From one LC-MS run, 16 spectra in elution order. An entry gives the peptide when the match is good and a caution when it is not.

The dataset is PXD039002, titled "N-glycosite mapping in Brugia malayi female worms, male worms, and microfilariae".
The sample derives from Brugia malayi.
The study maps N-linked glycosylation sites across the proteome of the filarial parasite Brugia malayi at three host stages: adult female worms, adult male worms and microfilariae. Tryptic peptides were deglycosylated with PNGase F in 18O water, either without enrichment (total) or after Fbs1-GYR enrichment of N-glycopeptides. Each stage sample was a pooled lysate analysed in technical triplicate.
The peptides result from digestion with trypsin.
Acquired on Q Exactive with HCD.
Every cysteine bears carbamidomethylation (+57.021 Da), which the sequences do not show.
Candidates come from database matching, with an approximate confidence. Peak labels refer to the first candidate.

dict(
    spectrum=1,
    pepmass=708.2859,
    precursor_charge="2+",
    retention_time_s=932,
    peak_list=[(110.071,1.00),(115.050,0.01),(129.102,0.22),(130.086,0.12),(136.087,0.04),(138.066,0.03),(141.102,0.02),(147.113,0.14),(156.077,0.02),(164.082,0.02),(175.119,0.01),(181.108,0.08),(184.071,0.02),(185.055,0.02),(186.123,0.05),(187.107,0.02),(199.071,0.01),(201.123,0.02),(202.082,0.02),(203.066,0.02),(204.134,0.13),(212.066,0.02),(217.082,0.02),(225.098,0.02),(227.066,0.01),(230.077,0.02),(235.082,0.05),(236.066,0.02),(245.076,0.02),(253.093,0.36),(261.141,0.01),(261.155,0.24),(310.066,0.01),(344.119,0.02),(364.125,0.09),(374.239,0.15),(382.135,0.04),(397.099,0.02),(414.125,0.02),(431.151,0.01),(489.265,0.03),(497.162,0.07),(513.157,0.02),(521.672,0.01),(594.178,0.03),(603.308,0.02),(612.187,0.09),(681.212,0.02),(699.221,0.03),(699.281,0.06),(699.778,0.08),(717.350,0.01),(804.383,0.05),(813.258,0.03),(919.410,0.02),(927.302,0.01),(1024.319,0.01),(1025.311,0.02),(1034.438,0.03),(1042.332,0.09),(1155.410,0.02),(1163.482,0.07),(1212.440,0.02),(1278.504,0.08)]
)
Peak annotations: -
Candidates: unassigned

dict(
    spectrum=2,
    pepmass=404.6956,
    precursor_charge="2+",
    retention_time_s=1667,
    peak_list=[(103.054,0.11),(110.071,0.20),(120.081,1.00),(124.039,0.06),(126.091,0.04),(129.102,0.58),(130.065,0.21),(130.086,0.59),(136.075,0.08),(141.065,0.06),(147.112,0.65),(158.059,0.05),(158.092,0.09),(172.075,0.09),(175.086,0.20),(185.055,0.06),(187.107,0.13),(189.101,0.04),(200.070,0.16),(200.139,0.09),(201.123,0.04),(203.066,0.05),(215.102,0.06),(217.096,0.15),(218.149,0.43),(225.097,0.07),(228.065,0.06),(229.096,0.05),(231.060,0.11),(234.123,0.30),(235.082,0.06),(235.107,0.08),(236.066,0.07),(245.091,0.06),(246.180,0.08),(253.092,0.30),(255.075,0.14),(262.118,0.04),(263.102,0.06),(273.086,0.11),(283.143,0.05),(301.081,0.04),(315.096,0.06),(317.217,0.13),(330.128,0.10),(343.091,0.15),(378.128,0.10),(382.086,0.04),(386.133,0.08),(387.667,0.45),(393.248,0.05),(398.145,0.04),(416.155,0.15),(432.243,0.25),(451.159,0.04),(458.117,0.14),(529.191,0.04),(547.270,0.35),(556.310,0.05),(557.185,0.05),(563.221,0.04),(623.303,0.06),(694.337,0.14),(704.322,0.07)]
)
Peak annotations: 120.081 is F immonium, 147.112 is y1, 130.086 is y1-NH3, 129.102 is y1-H2O, 218.149 is y2, 547.270 is y5, 234.123 is a2, 432.243 is y4, 694.337 is y6, 317.217 is y3, 187.107 is internal-DV-CO, 231.060 is internal-DD, 330.128 is internal-DDV, 378.128 is internal-FDD, 200.139 is y2-H2O, 235.107 is internal-FD-CO, 245.091 is b2-NH3, 215.102 is internal-DV, 263.102 is internal-FD, 203.066 is internal-DD-CO, 262.118 is b2, 201.123 is y2-NH3
Candidates:
  NFDDVAK: 0.95

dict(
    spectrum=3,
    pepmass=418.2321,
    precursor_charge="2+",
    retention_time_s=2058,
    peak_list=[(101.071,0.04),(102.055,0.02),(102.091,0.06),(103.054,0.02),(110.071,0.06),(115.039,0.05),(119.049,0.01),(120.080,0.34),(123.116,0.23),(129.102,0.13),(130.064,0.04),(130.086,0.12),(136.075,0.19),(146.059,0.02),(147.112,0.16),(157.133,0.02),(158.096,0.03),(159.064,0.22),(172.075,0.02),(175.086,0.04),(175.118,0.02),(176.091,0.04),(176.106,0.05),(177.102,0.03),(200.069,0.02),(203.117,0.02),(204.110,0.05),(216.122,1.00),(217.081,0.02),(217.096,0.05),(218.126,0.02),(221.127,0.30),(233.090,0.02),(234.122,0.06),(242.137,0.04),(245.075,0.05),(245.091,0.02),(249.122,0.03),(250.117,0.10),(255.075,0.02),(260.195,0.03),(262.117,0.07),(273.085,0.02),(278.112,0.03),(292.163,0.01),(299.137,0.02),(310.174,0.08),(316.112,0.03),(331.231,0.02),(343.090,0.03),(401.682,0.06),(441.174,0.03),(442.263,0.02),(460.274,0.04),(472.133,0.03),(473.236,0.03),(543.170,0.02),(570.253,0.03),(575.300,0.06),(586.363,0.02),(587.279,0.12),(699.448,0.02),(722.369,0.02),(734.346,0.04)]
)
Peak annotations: 120.080 is F immonium, 147.112 is y1, 129.102 is y1-H2O, 130.086 is y1-NH3, 575.300 is y5, 460.274 is y4, 260.195 is y2, 722.369 is y6, 331.231 is y3, 442.263 is y4-H2O, 102.055 is E immonium
Candidates:
  IFDEALK: 0.50
  LFDEAIK: 0.50

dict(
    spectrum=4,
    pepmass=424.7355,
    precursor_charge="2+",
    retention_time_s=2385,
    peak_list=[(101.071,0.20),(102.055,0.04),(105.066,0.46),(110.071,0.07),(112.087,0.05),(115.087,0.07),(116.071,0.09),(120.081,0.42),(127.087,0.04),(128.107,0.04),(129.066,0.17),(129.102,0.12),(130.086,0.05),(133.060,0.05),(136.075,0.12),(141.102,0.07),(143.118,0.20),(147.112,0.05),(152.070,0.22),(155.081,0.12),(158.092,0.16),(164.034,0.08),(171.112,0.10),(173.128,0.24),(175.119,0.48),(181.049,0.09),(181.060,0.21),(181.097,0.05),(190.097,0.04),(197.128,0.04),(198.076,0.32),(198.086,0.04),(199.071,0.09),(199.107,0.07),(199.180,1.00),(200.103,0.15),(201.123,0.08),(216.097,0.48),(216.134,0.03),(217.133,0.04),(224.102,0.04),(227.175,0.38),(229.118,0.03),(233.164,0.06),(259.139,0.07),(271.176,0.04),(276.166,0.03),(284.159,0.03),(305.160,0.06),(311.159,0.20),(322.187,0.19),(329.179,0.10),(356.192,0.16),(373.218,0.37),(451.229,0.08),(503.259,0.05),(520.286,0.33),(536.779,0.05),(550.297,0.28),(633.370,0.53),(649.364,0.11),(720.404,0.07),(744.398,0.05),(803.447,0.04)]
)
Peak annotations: 175.119 is y1, 120.081 is F immonium, 550.297 is y4, 101.071 is a2, 322.187 is y2, 129.066 is b2, 158.092 is y1-NH3, 200.103 is b3, 649.364 is y5, 451.229 is y3, 720.404 is y6, 305.160 is y2-NH3, 112.087 is R-NH3 immonium, 102.055 is E immonium
Candidates:
  GAAVVEFR: 0.95
Another precursor seems to contribute: SQLFPTR, charge 2, m/z 424.73; its peaks: 216.097 is b2, 276.166 is y2, 329.179 is b3, 373.218 is y3, 520.286 is y4, 633.370 is y5

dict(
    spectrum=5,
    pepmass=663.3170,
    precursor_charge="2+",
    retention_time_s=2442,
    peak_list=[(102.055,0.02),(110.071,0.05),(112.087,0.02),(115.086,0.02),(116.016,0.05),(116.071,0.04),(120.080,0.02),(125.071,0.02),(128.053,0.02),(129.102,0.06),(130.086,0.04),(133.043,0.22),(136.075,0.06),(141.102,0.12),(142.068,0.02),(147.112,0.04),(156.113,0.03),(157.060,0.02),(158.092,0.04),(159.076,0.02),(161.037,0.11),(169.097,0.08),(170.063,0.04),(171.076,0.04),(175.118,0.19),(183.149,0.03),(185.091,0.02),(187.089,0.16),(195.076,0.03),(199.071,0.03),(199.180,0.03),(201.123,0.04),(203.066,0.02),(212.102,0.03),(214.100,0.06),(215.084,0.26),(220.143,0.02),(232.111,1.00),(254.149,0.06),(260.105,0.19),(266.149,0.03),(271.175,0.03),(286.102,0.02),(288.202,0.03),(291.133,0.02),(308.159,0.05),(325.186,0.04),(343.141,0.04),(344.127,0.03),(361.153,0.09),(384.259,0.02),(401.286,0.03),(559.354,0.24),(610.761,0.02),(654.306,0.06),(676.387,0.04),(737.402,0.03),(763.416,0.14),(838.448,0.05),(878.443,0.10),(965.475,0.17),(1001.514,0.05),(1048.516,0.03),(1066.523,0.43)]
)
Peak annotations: -
Candidates: unidentified

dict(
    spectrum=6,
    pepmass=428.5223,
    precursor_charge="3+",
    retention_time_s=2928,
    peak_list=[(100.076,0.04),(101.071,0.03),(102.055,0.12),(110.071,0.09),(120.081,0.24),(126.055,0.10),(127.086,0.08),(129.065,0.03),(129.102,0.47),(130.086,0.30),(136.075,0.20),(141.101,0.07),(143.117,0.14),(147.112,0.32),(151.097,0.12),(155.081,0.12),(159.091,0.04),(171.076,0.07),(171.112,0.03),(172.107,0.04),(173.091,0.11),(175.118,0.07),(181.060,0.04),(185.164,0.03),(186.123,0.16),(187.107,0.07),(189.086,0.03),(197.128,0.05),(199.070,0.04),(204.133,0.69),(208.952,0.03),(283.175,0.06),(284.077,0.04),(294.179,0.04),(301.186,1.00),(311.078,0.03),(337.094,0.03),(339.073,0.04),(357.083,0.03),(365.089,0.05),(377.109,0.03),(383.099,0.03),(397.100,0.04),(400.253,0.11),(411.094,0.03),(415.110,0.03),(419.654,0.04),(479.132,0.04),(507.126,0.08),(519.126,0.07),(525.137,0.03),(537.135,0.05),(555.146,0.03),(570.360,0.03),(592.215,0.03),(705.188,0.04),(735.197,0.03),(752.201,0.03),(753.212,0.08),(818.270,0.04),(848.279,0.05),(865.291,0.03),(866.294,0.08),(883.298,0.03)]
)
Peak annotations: -
Candidates: unidentified

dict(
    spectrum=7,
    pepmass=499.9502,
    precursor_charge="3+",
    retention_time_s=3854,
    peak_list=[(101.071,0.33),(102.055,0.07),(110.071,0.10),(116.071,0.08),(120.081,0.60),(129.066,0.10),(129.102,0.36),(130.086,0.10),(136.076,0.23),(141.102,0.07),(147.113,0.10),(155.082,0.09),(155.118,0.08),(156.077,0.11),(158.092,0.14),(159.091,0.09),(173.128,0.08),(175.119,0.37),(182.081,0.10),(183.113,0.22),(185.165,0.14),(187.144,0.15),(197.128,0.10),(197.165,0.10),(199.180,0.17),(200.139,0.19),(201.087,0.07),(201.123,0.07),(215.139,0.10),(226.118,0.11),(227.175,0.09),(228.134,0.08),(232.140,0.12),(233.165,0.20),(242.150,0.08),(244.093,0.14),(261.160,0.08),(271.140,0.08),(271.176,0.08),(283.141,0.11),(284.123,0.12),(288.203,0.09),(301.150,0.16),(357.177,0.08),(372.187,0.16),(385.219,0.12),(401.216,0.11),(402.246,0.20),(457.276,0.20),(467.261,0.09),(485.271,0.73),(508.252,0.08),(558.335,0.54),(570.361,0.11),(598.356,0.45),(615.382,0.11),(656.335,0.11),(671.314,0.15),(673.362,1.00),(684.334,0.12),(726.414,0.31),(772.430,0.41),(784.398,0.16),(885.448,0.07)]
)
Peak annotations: -
Candidates: no peptide assigned

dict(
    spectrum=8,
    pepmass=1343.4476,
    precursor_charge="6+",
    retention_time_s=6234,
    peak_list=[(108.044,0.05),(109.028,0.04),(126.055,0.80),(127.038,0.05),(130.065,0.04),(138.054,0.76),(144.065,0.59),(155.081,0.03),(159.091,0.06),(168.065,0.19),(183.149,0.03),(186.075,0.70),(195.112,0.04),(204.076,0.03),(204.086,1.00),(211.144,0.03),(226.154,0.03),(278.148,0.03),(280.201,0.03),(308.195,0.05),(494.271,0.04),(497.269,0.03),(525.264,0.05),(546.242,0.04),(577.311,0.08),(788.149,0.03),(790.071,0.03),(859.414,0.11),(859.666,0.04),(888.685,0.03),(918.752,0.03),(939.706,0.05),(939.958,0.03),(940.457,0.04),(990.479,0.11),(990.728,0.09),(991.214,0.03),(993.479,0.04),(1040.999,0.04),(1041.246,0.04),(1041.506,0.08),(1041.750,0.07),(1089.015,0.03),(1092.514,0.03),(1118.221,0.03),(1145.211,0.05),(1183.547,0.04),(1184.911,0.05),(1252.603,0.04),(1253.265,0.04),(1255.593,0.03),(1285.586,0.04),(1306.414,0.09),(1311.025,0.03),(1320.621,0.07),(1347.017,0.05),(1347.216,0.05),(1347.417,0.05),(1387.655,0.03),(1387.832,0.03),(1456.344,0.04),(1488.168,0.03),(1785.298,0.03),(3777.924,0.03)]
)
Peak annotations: -
Candidates: none found

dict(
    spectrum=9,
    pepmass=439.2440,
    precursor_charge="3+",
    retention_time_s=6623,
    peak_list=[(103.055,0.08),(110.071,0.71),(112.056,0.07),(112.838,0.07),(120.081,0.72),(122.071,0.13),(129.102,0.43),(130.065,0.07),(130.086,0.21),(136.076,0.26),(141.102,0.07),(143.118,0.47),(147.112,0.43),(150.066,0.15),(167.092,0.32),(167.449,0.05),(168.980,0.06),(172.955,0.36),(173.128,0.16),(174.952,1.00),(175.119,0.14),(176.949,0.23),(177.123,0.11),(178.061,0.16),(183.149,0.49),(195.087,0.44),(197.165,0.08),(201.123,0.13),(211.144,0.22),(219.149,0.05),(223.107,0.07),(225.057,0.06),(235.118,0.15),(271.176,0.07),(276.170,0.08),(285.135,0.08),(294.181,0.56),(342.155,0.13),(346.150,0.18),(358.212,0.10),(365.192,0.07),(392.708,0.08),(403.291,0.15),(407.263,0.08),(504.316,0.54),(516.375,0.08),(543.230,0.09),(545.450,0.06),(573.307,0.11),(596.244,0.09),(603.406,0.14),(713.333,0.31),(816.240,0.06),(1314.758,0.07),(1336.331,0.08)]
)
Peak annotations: -
Candidates: none found

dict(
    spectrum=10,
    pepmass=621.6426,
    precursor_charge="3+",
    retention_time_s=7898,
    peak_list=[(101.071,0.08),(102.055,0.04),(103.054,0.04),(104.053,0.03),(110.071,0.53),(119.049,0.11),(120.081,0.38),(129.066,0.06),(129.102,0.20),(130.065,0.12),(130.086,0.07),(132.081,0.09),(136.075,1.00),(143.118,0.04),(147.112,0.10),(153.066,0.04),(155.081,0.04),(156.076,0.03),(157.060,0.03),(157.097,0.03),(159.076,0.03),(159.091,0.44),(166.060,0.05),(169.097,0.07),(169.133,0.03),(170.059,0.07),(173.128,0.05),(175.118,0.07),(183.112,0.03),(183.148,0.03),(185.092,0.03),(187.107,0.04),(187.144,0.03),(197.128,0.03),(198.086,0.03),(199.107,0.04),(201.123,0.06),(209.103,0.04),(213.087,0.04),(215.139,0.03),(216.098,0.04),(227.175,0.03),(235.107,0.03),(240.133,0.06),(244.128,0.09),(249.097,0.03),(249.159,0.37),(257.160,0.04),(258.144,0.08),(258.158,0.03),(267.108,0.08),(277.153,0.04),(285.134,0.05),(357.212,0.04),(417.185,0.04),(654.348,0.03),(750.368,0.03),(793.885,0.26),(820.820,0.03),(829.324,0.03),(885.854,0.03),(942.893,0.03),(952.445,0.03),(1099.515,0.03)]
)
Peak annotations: -
Candidates: no peptide assigned

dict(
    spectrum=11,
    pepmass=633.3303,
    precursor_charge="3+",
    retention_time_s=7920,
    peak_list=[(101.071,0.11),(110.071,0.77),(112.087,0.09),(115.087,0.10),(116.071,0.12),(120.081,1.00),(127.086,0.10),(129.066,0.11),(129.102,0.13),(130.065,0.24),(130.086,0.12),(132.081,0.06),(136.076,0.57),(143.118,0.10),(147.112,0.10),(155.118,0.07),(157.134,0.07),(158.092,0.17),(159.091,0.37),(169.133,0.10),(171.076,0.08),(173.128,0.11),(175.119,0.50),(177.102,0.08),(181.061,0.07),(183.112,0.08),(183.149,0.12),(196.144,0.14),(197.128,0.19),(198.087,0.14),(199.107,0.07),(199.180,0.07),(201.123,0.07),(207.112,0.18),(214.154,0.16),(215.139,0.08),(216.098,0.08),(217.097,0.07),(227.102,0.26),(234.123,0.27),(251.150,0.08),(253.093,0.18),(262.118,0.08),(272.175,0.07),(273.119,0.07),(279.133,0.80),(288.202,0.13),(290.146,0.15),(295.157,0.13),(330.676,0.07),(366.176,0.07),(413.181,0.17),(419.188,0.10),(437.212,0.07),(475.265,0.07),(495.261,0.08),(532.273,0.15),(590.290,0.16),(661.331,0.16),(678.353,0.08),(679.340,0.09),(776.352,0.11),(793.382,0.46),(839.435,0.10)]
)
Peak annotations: 120.081 is F immonium, 110.071 is H immonium, 175.119 is y1, 793.382 is y6, 234.123 is internal-NF-CO, 253.093 is internal-HD, 158.092 is y1-NH3, 214.154 is a2, 661.331 is b6-NH3, 590.290 is b5-NH3, 290.146 is y2, 532.273 is y4, 198.087 is internal-NT-H2O, 295.157 is b5-H2O++, 173.128 is internal-TV-CO, 776.352 is y6-NH3, 101.071 is a1, 419.188 is y3, 679.340 is y5, 112.087 is R-NH3 immonium, 678.353 is b6, 251.150 is internal-IH, 262.118 is internal-NF, 183.112 is internal-TV-H2O, 216.098 is internal-NT, 366.176 is internal-IHD, 330.676 is b6-H2O++, 273.119 is y2-NH3, 201.123 is internal-TV, 475.265 is b4-NH3, 437.212 is internal-IHDA
Candidates:
  QIIHDAINTVNFLEDR: 0.90

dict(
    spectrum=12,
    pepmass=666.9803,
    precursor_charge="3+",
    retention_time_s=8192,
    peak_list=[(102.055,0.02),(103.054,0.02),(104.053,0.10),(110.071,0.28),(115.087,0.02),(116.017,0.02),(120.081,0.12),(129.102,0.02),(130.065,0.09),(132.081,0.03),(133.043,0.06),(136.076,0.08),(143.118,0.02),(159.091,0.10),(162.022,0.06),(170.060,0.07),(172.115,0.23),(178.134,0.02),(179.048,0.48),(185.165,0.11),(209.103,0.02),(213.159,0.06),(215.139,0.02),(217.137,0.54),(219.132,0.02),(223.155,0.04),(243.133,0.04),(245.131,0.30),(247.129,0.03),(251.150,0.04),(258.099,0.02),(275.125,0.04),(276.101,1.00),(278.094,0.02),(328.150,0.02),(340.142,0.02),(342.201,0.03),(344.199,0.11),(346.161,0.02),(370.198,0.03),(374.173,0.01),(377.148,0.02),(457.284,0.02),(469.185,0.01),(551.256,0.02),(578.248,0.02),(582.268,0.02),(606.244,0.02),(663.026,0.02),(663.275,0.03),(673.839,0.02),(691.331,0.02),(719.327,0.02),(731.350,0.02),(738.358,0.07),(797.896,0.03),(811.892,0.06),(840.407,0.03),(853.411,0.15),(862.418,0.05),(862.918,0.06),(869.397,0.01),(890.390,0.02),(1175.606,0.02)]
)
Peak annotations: -
Candidates: none found

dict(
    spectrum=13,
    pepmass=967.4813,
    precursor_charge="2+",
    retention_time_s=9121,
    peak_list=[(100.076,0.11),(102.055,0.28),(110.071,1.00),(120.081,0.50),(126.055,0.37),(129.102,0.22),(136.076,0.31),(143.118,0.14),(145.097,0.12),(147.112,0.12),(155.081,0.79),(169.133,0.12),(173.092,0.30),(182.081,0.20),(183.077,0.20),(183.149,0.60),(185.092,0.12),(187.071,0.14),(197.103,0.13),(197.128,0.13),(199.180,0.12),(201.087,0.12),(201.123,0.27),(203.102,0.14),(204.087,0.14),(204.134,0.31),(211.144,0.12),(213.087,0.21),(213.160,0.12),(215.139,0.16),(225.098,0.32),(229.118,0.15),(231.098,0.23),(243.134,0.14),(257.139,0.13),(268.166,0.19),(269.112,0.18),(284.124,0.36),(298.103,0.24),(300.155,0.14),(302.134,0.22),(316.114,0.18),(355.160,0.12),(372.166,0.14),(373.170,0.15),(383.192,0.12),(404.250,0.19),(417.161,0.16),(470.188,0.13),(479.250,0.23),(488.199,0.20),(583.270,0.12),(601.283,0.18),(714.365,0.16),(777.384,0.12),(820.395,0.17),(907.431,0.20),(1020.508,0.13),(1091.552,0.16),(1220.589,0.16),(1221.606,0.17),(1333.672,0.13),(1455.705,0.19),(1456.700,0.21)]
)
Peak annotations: -
Candidates: not identified

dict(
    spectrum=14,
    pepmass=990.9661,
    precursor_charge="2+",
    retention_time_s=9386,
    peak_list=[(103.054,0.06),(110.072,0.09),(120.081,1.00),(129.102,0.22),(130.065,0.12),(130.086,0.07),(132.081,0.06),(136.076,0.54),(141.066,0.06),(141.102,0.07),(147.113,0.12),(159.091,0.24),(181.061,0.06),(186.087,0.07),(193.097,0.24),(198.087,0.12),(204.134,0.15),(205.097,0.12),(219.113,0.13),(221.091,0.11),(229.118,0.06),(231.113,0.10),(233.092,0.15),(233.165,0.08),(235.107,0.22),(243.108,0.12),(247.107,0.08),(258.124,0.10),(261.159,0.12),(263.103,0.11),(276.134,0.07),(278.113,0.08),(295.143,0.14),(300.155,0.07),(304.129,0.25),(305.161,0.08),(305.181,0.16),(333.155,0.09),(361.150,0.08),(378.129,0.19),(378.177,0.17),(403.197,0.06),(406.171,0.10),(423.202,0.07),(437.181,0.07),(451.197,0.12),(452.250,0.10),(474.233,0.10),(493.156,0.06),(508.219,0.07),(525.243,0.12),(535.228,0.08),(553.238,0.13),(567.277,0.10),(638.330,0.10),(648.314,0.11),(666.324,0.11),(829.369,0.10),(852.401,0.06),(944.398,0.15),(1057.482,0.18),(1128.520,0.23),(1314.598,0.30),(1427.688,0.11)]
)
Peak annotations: -
Candidates: unidentified
Several fragments fit a peptide of similar m/z: GYGGAFIWALDFDDFTGK, charge 2, m/z 990.46; its peaks: 147.113 is y1, 204.134 is y2, 221.091 is b2, 278.113 is b3, 305.181 is y3, 406.171 is b5, 452.250 is y4, 553.238 is b6, 567.277 is y5, 666.324 is b7, 829.369 is y7, 852.401 is b8, 944.398 is y8, 1057.482 is y9, 1128.520 is y10, 1314.598 is y11, 1427.688 is y12

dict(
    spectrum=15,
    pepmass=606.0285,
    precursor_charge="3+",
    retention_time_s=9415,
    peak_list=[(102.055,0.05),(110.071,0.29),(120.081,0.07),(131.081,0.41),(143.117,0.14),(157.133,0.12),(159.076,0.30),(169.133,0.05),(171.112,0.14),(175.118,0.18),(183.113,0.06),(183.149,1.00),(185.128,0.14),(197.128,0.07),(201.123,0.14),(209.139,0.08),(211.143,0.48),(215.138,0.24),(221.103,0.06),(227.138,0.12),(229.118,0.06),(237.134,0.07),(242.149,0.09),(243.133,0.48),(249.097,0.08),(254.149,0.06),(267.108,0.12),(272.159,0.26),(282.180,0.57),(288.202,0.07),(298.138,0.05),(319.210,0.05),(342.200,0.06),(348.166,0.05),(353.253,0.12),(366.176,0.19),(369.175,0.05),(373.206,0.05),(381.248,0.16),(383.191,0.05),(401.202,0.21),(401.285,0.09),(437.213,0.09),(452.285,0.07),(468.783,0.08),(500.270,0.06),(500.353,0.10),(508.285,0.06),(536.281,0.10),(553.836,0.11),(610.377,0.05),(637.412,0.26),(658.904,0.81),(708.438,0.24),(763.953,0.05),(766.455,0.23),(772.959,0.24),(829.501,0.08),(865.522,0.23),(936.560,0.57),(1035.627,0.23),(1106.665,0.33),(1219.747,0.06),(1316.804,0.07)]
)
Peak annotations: -
Candidates: unassigned

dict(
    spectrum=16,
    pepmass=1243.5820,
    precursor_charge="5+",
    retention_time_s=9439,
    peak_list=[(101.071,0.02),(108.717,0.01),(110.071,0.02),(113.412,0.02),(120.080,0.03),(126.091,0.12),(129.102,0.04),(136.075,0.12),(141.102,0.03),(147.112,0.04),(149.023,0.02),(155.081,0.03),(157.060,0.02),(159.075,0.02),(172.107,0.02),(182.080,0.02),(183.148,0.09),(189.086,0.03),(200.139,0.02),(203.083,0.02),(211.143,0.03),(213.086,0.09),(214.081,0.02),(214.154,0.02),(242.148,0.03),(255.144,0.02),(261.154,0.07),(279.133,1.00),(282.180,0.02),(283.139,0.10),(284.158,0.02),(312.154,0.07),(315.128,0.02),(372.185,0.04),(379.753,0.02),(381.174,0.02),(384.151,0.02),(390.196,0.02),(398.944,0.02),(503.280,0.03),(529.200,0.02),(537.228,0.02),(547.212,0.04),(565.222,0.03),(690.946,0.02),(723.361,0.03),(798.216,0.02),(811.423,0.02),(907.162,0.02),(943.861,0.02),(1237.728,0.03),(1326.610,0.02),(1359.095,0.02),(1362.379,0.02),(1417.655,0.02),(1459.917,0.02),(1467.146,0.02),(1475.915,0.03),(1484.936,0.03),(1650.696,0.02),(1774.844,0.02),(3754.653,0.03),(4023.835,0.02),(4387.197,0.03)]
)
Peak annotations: -
Candidates: no peptide assigned